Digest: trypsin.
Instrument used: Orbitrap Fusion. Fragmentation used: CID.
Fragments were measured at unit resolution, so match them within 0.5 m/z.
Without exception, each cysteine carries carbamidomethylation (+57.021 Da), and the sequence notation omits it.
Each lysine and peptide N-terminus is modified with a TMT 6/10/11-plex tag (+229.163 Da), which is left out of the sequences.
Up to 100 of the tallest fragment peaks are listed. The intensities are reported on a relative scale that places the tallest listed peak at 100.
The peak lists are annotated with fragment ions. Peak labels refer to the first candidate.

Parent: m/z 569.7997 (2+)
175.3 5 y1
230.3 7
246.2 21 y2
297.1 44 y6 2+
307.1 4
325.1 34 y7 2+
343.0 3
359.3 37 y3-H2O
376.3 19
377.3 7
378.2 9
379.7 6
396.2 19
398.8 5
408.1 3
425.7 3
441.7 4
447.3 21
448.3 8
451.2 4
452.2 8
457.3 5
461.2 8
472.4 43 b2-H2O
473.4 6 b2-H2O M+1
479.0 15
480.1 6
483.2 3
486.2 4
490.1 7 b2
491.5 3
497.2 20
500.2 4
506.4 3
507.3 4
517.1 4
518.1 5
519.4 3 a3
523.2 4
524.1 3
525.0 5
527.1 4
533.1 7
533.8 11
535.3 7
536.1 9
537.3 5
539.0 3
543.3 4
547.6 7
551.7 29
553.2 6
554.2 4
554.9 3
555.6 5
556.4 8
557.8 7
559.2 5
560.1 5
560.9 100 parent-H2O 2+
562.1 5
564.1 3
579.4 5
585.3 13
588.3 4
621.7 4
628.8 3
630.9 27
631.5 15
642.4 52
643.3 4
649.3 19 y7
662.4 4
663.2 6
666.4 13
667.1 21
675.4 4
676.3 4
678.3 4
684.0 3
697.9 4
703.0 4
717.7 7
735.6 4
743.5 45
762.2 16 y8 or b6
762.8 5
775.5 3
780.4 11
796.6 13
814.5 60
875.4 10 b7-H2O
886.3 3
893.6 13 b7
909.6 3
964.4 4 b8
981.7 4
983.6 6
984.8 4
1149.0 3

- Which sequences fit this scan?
  M[Oxidation]IGTGGMAR (prob. 0.95)

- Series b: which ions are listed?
  b2, b7 and b8.

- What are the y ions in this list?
  y1, y2, y6 and y7.